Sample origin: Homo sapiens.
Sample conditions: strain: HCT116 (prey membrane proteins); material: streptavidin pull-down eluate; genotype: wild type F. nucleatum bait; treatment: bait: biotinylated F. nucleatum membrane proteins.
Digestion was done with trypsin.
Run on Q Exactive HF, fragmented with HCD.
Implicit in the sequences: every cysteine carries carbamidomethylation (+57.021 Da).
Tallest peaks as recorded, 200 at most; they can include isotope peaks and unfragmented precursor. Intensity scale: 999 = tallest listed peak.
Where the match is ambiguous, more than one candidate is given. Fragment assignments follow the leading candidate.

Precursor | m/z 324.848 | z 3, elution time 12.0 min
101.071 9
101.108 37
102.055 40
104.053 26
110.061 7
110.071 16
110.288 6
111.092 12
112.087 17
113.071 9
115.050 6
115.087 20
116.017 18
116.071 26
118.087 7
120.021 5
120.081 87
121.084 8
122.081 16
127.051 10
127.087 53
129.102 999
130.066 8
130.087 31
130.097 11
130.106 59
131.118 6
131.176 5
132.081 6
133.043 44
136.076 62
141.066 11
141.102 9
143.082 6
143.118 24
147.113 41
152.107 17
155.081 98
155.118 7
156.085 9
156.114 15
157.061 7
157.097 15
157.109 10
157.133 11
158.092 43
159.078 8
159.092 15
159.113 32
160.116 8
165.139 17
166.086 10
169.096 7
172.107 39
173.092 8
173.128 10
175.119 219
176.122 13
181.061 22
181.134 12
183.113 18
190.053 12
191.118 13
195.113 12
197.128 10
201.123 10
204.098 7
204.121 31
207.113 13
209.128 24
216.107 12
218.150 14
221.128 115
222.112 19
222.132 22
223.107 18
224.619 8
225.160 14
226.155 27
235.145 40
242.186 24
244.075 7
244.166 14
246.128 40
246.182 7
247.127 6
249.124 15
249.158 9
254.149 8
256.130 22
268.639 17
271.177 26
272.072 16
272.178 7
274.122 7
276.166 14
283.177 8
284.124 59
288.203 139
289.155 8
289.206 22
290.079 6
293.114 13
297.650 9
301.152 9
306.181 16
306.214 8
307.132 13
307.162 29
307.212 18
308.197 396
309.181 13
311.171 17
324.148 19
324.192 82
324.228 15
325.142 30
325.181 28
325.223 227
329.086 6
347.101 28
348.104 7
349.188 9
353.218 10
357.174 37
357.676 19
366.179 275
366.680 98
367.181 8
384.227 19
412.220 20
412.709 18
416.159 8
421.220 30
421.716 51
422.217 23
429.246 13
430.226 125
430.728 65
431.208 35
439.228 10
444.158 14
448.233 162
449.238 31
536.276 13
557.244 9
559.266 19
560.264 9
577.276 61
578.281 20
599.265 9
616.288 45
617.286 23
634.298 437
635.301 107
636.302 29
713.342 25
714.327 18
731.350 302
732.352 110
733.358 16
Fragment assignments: y(1) at 175.119 | y(2) at 288.203 | y(3) at 448.233 | y(3)(2+) at 224.619 | y(4) at 577.276 | y(5) at 634.298 | y(6) at 731.350 | y(6)(2+) at 366.179 | y(7)(2+) at 430.226 | b(2) at 242.186 | y(1)-H2O at 157.109 | y(1)-NH3 at 158.092 | y(2)-NH3 at 271.177 | y(3)-NH3 at 431.208 | y(3)-NH3(2+) at 216.107 | y(4)-H2O at 559.266 | y(5)-H2O at 616.288 | y(6)-H2O at 713.342 | y(6)-NH3 at 714.327 | y(6)-H2O(2+) at 357.174 | y(7)-H2O(2+) at 421.220 | y(7)-NH3(2+) at 421.716 | b(2)-NH3 at 225.160 | b(5)-H2O(2+) at 254.149 | int(PG-CO) at 127.087 | int(PG) at 155.081 | int(KP) at 226.155 | int(CL-CO) at 246.128 | int(EC-H2O) at 272.072 | int(CL) at 274.122 | int(KPG) at 283.177 | int(PGE) at 284.124 | int(EC) at 290.079 | int(GEC) at 347.101 | int(KPGE) at 412.220 | int(PGEC) at 444.158 | immonium K at 101.108 | immonium E at 102.055 | immonium R-NH3 at 112.087 | immonium C(cam) at 133.043 | int(PG) iso1 at 156.085 | y(1) iso1 at 176.122 | y(2)-NH3 iso1 at 272.178 | y(2) iso1 at 289.206 | int(GEC) iso1 at 348.104 | y(6)-H2O(2+) iso1 at 357.676 | y(6)(2+) iso1 at 366.680 | y(6)(2+) iso2 at 367.181 | y(7)-NH3(2+) iso1 at 422.217 | y(7)(2+) iso1 at 430.728 | y(3) iso1 at 449.238 | y(4) iso1 at 578.281 | y(5)-H2O iso1 at 617.286 | y(5) iso1 at 635.301 | y(5) iso2 at 636.302 | y(6) iso1 at 732.352 | y(6) iso2 at 733.358
Best hit: LKPGECLR [99%]
Modifications: only the fixed ones
Chemical formula: C41H73N13O12S
Theoretical neutral mass: 971.5222 Da
Bonds covered: 7 of 7
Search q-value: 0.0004
Source protein: Galectin-1 (LGALS1, P09382)
Residues whose order the peaks leave open: none